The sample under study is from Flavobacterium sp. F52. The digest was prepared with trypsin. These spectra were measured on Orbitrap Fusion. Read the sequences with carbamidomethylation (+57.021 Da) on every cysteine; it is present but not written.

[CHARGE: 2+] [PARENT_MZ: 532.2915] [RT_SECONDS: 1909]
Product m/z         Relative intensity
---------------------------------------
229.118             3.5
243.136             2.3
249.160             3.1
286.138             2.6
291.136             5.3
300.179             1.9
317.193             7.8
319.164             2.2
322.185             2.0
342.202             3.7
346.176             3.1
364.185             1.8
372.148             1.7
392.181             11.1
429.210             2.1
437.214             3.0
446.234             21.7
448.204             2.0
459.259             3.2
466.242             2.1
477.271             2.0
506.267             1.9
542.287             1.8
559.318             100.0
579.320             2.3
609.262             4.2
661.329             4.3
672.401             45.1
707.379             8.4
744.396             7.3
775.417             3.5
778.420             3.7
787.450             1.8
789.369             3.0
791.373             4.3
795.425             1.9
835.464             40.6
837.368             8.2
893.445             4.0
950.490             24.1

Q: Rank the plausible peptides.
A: IDYILEAAR (confidence 99%)

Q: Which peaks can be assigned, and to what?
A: b2 = 229.118, int LE = 243.136, y3 = 317.193, a3 = 364.185, b3 = 392.181, y4-NH3 = 429.210, y4 = 446.234, y5-NH3 = 542.287, y5 = 559.318, y6 = 672.401, y7 = 835.464, y8 = 950.490

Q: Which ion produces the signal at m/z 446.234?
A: Identity of m/z 446.234: y4 - the last 4 residues (EAAR), charge 1+.

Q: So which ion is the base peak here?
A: The signal at m/z 559.318 is annotated y5: the last 5 residues (LEAAR), charge 1+.

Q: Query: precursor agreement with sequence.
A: theoretical_mz=532.2928; error=-2.4 ppm.

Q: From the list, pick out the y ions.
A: y3, y4, y5, y6, y7 and y8.